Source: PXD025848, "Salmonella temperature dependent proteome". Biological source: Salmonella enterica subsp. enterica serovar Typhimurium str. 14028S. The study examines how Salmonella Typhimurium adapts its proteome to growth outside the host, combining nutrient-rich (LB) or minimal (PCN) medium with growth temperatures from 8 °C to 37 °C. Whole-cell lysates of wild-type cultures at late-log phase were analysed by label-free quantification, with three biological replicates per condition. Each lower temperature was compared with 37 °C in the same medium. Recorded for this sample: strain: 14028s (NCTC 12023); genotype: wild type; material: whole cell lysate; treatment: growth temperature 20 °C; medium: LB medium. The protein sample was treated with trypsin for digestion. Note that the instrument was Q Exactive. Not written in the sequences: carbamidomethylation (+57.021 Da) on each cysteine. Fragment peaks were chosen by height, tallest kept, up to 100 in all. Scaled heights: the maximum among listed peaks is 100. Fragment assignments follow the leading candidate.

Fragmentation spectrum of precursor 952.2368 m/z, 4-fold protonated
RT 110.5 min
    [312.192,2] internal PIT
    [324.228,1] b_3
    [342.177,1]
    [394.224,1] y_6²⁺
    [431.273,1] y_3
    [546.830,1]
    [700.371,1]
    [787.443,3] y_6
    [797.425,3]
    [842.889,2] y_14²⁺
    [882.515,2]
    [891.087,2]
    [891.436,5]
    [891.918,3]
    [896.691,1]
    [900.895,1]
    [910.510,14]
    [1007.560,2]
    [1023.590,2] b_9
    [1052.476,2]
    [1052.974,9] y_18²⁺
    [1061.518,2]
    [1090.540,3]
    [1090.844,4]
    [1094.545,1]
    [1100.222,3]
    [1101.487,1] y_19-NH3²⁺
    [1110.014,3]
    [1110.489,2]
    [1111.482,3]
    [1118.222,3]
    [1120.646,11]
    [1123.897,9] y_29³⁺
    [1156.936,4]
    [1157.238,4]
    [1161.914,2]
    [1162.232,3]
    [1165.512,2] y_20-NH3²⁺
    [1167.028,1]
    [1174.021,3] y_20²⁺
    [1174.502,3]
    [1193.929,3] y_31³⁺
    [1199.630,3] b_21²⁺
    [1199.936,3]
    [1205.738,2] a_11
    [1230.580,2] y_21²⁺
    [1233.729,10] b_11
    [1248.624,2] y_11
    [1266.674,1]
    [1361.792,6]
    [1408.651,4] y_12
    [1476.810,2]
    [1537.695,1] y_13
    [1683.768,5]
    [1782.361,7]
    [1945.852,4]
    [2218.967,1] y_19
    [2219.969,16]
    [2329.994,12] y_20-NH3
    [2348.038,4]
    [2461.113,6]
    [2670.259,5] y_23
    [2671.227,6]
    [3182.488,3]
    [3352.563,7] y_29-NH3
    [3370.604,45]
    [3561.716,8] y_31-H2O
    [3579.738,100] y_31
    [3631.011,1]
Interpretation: LIPITSQNRIPLLQNGTFDFECGSTTN[+0.9840]NLERQK 0.50 or LLPITSQNRIPLLQNGTFDFECGSTTN[+0.9840]NLERQK 0.50